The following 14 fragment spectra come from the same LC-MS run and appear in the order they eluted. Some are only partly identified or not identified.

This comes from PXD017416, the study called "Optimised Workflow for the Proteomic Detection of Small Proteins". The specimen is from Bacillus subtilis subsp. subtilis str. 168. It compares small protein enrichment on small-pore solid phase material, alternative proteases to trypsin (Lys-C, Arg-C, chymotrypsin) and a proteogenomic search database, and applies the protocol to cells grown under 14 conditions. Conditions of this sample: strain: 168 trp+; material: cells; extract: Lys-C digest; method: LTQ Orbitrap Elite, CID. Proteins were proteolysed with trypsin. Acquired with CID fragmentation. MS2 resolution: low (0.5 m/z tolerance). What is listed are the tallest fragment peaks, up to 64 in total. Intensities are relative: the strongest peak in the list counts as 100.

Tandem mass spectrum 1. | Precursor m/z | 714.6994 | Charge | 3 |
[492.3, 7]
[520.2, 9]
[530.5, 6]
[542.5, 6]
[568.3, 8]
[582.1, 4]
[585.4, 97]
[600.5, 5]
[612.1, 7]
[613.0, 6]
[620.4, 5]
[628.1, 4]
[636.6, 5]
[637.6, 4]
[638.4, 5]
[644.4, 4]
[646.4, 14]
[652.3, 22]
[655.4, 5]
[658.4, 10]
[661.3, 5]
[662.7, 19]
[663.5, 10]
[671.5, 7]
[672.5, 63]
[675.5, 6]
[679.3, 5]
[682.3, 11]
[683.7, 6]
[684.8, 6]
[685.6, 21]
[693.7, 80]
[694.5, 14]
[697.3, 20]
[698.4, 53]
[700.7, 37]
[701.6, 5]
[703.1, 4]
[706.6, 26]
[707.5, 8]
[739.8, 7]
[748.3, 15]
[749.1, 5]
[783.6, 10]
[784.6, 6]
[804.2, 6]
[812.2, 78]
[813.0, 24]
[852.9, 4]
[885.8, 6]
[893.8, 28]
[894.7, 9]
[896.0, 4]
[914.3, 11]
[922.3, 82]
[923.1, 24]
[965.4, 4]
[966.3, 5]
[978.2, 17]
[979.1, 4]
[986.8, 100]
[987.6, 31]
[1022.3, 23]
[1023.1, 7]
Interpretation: VAEGYGAK(carb)TYRANTVEELK, probable, 85%
Fragment annotation:
- 530.5: y9^2
- 662.7: y11^2
- 748.3: y12^2
- 783.6: y13^2
- 812.2: y14^2
- 893.8: y15^2
- 922.3: y16^2
- 986.8: y17^2
- 658.4: y17^3
- 1022.3: y18^2
- 520.2: b5
- 585.4: b16^3

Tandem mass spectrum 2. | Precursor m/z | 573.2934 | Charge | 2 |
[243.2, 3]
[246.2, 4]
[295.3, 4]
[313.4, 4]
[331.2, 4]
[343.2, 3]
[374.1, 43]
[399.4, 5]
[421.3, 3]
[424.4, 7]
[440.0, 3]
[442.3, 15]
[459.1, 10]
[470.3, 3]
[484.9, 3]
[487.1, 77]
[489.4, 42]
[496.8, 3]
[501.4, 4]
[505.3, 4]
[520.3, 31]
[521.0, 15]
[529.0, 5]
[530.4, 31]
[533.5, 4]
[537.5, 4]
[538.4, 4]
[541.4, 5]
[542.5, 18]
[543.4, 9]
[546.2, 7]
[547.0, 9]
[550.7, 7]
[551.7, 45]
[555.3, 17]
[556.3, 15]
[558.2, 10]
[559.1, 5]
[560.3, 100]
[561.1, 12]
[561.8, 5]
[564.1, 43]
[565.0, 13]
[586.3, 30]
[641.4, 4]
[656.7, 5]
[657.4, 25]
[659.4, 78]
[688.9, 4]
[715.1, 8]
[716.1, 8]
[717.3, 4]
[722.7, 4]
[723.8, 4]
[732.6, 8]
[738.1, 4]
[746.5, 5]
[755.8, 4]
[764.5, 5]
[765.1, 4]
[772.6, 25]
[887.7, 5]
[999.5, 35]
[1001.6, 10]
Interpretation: (carb)-TNDLVADQVK, probable, 90%
Fragment annotation:
- 246.2: y2
- 489.4: y4
- 560.3: y5
- 659.4: y6
- 772.6: y7
- 1001.6: y9
- 501.4: y9^2
- 374.1: b3
- 487.1: b4
- 586.3: b5
- 657.4: b6
- 999.5: b9
- 641.4: y6-H2O
- 470.3: b4-NH3
- 564.1: parent-H2O^2

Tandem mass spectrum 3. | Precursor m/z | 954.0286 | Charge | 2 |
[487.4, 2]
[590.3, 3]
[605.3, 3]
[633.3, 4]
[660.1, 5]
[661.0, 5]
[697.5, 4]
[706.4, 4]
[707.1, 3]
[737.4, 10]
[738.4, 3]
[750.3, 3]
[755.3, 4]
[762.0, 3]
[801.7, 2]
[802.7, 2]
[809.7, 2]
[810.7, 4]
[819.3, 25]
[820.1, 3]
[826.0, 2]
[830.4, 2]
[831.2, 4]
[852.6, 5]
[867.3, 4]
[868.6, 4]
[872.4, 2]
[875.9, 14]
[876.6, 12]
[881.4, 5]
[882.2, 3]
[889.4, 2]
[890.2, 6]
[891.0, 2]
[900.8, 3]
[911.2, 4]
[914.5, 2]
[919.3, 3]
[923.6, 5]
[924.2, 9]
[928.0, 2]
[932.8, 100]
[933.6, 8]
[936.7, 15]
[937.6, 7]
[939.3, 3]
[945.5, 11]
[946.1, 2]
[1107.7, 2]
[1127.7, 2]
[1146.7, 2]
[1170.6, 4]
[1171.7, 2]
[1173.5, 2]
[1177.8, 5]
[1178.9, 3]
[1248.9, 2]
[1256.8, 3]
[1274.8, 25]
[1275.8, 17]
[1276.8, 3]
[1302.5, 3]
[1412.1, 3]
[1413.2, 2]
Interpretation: (carb)-INPQHPVLIDRYLTGK, probable, 85%
Fragment annotation:
- 737.4: y6
- 852.6: y7
- 1177.8: y10
- 1274.8: y11
- 819.3: y14^2
- 875.9: y15^2
- 633.3: b5
- 1170.6: b10
- 1256.8: y11-H2O
- 605.3: a5
- 738.4: y6 13C
- 1171.7: b10 13C
- 1178.9: y10 13C
- 1275.8: y11 13C

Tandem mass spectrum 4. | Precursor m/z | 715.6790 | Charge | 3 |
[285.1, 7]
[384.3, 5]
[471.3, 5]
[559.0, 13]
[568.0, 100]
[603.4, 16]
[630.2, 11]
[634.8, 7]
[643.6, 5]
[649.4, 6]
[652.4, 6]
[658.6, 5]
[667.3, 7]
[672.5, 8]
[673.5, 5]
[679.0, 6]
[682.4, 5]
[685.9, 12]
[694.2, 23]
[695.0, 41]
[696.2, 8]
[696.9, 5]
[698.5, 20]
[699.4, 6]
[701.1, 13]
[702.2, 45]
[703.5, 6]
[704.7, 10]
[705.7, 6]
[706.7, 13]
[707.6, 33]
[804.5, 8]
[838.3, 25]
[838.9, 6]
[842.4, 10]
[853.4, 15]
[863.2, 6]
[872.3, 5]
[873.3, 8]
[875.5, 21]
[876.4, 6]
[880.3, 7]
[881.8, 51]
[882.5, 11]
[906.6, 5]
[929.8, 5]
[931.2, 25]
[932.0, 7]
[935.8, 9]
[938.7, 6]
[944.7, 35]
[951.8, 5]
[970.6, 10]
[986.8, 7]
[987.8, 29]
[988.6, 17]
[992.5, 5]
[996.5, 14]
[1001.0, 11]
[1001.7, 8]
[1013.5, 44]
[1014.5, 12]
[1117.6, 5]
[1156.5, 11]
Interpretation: unassigned

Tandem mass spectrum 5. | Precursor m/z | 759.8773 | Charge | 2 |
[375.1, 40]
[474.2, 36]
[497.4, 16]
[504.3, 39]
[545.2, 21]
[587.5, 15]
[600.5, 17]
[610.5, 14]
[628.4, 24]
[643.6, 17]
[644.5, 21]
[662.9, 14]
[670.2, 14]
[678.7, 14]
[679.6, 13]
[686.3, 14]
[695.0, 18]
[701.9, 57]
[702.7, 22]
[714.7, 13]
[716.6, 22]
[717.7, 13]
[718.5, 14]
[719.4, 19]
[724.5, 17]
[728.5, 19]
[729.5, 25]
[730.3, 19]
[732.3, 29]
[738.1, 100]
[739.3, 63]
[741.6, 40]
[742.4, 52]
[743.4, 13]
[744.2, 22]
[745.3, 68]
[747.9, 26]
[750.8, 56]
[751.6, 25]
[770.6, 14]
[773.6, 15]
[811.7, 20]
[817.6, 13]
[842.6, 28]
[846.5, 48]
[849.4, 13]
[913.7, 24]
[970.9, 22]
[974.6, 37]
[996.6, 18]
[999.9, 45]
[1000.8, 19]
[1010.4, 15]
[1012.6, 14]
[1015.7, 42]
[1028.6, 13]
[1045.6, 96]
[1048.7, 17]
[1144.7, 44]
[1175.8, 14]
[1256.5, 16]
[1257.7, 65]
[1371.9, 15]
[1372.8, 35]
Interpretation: (carb)-SLMVAQNDIEIDK, probable, 85%
Fragment annotation:
- 504.3: y4
- 732.3: y6
- 846.5: y7
- 974.6: y8
- 1045.6: y9
- 1144.7: y10
- 695.0: y12^2
- 474.2: b4
- 545.2: b5
- 1015.7: b9
- 1257.7: b11
- 1372.8: b12
- 375.1: b3 or y3
- 750.8: parent-H2O^2

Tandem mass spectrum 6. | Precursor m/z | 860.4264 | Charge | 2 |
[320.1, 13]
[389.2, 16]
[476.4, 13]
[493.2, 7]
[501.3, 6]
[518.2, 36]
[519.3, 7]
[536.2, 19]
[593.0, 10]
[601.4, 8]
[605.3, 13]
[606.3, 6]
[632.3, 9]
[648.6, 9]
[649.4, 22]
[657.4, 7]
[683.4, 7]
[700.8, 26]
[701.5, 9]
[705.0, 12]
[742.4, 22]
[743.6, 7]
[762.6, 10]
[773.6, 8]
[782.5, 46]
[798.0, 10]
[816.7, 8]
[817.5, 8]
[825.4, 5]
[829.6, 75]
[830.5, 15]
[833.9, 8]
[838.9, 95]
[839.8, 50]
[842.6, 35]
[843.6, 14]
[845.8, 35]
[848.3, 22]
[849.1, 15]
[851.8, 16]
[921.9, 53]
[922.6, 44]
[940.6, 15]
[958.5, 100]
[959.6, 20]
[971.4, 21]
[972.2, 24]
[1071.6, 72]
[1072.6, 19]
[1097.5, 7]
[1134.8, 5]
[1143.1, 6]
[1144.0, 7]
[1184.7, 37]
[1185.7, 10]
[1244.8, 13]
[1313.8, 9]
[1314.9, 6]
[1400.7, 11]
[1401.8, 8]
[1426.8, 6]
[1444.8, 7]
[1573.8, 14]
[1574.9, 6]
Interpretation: (carb)-LYSELIESHESLEK, probable, 85%
Fragment annotation:
- 476.4: y4
- 605.3: y5
- 742.4: y6
- 829.6: y7
- 958.5: y8
- 1071.6: y9
- 1184.7: y10
- 593.0: y10^2
- 1313.8: y11
- 1400.7: y12
- 700.8: y12^2
- 782.5: y13^2
- 320.1: b2
- 536.2: b4
- 649.4: b5
- 762.6: b6
- 1244.8: b10
- 1444.8: b12
- 1573.8: b13
- 648.6: y11-H2O^2
- 773.6: y13-H2O^2
- 518.2: b4-H2O
- 632.3: b5-NH3
- 1097.5: b9-H2O
- 1426.8: b12-H2O
- 389.2: b3-H2O or y3
- 851.8: parent-H2O^2
- 519.3: b4-H2O 13C
- 606.3: y5 13C
- 743.6: y6 13C
- 830.5: y7 13C
- 959.6: y8 13C
- 1072.6: y9 13C
- 1185.7: y10 13C
- 1314.9: y11 13C
- 1401.8: y12 13C
- 1574.9: b13 13C

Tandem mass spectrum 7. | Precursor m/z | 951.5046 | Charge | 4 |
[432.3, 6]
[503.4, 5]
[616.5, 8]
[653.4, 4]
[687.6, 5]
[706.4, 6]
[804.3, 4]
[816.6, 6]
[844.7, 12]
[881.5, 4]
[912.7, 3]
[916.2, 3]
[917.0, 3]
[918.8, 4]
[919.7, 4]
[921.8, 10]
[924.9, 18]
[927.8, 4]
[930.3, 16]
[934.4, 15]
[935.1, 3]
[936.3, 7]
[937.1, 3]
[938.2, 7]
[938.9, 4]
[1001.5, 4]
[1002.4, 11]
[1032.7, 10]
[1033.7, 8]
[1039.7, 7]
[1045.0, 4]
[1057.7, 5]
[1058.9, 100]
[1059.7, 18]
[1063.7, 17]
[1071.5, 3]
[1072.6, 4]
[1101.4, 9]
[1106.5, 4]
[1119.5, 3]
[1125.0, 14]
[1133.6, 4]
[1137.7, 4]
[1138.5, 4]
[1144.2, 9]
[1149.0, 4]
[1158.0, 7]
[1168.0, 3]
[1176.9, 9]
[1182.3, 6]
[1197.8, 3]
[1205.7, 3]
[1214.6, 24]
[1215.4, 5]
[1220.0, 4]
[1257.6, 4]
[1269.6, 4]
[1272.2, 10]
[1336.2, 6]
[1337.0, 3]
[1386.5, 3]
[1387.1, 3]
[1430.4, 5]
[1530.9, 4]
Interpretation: no reliable match

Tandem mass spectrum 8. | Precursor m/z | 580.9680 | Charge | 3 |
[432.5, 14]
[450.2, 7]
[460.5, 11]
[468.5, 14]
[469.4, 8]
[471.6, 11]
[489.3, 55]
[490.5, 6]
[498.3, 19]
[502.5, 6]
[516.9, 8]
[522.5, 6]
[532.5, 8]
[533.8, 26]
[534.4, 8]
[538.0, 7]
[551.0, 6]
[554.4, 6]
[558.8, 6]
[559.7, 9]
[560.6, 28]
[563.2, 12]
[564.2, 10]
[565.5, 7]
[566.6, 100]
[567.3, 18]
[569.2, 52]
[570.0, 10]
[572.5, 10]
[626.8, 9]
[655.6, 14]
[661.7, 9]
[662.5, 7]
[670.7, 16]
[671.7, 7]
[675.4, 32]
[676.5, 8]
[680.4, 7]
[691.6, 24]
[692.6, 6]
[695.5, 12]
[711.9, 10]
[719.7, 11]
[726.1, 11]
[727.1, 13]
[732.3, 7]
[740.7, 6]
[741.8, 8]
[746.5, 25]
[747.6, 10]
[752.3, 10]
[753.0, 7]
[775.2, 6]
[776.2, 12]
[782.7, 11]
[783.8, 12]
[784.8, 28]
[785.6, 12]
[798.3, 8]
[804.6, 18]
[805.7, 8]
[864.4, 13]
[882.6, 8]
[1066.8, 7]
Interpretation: (carb)-SEHGLLTTIAWGIDGK, likely, 80%
Fragment annotation:
- 432.5: y4
- 489.3: y5
- 675.4: y6
- 746.5: y7
- 567.3: b5
- 680.4: b6
- 882.6: b8
- 498.3: b9^2
- 1066.8: b10
- 533.8: b10^2
- 655.6: b12^2
- 711.9: b13^2
- 490.5: y5 13C
- 676.5: y6 13C
- 747.6: y7 13C

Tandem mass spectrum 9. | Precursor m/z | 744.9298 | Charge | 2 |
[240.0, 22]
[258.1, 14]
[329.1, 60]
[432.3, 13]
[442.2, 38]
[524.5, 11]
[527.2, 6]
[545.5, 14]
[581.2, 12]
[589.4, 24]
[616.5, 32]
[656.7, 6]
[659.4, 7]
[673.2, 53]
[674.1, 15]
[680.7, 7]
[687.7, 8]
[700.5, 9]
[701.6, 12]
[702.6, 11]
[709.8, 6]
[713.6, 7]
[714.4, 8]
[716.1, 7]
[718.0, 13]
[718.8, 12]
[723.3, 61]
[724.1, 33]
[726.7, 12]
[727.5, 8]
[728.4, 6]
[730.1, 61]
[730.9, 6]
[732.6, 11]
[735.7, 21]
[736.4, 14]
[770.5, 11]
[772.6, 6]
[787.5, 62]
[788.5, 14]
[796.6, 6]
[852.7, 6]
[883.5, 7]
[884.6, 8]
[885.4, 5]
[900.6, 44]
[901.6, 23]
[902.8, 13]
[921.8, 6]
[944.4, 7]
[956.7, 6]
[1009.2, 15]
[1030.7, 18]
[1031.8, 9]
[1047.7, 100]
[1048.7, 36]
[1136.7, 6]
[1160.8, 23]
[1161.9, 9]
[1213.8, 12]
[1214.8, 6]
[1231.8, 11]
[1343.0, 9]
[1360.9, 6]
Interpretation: (carb)-TIAIFINQIREK, probable, 90%
Fragment annotation:
- 432.3: y3
- 545.5: y4
- 787.5: y6
- 900.6: y7
- 1047.7: y8
- 524.5: y8^2
- 1160.8: y9
- 581.2: y9^2
- 1231.8: y10
- 616.5: y10^2
- 258.1: b2
- 329.1: b3
- 442.2: b4
- 589.4: b5
- 944.4: b8
- 1213.8: b10
- 1343.0: b11
- 527.2: y4-H2O
- 770.5: y6-NH3
- 883.5: y7-NH3
- 240.0: b2-H2O
- 673.2: y11^2 or y5
- 788.5: y6 13C
- 901.6: y7 13C
- 1048.7: y8 13C
- 1161.9: y9 13C

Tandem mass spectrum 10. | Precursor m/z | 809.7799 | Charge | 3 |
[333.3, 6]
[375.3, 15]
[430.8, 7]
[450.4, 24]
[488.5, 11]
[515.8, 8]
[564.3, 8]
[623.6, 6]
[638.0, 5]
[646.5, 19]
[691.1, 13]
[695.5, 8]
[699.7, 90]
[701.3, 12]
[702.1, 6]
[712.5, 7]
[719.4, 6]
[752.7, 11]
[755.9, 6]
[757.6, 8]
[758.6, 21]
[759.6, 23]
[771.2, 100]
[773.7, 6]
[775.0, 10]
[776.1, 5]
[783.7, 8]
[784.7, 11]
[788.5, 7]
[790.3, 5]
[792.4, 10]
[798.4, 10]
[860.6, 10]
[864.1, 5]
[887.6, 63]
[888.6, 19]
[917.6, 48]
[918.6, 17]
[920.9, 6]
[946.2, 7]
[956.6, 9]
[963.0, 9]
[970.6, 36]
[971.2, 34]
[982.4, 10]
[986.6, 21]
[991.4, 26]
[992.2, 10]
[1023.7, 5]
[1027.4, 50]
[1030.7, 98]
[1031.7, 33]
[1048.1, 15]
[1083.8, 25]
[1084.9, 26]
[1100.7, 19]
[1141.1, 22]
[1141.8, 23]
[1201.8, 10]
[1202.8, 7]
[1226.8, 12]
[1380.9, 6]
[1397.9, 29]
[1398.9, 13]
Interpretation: (cam)-RGVEFLTGLPVTNVEGNVIDLK, likely, 65%
Fragment annotation:
- 375.3: y3
- 488.5: y4
- 758.6: y7
- 887.6: y8
- 986.6: y9
- 1100.7: y10
- 1201.8: y11
- 1397.9: y13
- 699.7: y13^2
- 784.7: y15^2
- 646.5: b5
- 759.6: b6
- 860.6: b7
- 430.8: b7^2
- 917.6: b8
- 1030.7: b9
- 1226.8: b11
- 771.2: b14^2
- 864.1: b16^2
- 970.6: b18^2
- 1027.4: b19^2
- 1084.9: b20^2
- 1141.1: b21^2
- 1083.8: y10-NH3
- 1380.9: y13-NH3
- 712.5: b13-H2O^2
- 888.6: y8 13C
- 918.6: b8 13C
- 1031.7: b9 13C
- 1202.8: y11 13C
- 1398.9: y13 13C

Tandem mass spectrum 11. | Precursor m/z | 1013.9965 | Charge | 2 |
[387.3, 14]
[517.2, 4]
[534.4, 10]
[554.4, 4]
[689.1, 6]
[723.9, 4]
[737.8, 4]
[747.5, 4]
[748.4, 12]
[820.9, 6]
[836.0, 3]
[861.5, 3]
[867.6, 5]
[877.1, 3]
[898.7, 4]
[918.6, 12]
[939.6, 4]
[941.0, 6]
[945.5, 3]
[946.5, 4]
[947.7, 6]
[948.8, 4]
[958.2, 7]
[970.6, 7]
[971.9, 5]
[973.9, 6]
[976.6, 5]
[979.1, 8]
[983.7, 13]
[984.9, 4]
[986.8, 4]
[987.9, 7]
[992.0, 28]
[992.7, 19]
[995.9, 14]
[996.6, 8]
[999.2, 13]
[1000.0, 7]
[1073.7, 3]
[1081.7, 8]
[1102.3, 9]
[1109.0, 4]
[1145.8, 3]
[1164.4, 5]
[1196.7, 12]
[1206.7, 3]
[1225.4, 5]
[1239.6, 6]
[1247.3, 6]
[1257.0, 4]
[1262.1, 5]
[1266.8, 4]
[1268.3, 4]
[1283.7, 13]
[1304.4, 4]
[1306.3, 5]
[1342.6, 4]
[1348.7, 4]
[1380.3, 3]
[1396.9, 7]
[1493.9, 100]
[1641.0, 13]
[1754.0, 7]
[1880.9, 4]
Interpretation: (cam)-SELFPLSDYGLTEEEIK, possible, 55% or SE(cam)LFPLSDYGLTEEEIK, unlikely, 15%
Localization is not certain.
Fragment annotation (first sequence):
- 748.4: y6
- 861.5: y7
- 918.6: y8
- 1196.7: y10
- 1283.7: y11
- 1396.9: y12
- 1493.9: y13
- 747.5: y13^2
- 1641.0: y14
- 820.9: y14^2
- 1754.0: y15
- 387.3: b3
- 534.4: b4
- 946.5: b8
- 1880.9: b16
- 1266.8: y11-NH3

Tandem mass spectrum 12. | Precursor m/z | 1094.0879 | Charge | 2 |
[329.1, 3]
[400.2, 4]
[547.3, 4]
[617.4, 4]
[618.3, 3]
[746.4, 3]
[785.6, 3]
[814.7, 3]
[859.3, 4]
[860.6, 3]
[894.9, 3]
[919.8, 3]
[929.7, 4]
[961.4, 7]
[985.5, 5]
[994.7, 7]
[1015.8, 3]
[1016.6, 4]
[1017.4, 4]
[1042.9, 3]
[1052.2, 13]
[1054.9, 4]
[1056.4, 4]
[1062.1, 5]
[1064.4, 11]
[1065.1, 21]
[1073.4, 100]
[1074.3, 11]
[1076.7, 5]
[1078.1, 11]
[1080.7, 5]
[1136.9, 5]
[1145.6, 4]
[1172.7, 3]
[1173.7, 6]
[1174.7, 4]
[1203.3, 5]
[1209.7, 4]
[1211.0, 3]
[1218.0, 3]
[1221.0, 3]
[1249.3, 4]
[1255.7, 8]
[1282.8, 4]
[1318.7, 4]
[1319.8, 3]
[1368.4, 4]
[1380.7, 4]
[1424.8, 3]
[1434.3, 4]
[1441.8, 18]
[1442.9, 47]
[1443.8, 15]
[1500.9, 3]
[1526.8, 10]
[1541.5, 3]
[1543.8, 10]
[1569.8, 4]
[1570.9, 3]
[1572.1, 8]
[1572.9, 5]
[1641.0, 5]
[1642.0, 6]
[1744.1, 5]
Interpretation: (carb)-LTAAFAKPGDVLTLEGDLGAGK, probable, 85%
Fragment annotation:
- 617.4: y7
- 859.3: y9
- 1073.4: y11
- 1172.7: y12
- 1569.8: y16
- 1641.0: y17
- 329.1: b3
- 400.2: b4
- 547.3: b5
- 1209.7: b12-H2O
- 1441.8: y15 or b14
- 1074.3: y11 13C

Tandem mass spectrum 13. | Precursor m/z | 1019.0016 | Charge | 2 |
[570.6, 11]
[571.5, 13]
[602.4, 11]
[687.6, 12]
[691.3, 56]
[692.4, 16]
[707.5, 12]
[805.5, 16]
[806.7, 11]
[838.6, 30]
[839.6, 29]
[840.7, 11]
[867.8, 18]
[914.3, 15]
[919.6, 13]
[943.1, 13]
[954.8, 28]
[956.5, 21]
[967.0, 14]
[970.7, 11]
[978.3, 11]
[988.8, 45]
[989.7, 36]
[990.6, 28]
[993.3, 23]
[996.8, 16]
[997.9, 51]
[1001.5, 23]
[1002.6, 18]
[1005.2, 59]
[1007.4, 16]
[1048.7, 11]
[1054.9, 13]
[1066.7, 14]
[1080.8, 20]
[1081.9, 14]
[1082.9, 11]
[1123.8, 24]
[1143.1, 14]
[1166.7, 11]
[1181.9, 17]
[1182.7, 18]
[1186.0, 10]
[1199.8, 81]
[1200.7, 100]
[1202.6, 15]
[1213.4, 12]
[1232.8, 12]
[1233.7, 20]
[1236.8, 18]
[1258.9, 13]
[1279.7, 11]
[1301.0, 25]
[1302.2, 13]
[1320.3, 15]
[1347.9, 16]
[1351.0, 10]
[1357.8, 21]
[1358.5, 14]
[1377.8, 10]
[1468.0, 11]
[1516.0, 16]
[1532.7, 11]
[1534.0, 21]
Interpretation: none found

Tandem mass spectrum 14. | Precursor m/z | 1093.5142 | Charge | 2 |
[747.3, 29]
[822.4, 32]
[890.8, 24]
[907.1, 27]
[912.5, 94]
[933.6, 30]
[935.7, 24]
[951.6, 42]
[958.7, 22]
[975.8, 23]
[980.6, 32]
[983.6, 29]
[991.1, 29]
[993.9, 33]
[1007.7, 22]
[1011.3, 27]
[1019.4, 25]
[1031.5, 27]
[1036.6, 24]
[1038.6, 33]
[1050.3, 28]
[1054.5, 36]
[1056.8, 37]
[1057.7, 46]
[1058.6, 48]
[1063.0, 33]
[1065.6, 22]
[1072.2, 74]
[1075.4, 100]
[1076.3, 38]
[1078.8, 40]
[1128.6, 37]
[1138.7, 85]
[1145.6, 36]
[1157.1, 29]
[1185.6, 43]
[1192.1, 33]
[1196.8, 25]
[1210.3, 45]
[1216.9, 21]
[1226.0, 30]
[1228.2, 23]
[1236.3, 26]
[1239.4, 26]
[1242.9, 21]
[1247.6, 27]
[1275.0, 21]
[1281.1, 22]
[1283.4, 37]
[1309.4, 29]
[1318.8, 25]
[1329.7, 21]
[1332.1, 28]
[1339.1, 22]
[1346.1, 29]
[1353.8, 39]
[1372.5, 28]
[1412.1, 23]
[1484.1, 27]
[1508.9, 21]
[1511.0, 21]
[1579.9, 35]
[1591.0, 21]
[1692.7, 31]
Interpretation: (carb)-GVYPEMLSDLDNMALEFAK, possible, 40%
Fragment annotation:
- 1038.6: y9
- 1353.8: y12
- 912.5: y16^2
- 993.9: y17^2
- 1508.9: b13
- 1579.9: b14
- 1692.7: b15